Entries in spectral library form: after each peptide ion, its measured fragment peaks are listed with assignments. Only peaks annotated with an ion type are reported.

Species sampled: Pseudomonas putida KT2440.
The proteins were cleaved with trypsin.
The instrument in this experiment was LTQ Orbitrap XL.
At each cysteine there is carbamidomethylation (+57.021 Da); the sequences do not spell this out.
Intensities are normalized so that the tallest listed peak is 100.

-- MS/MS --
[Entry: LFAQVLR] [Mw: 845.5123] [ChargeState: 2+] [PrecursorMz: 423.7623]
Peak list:
72.081 9 (imm. V), 86.097 100 (imm. L/I), 120.080 34 (imm. F), 175.118 9 (y1)
233.164 34 (a2), 261.160 8 (b2), 387.273 3 (y3), 515.329 6 (y4)
586.365 47 (y5), 733.431 11 (y6)
Match confidence: 99%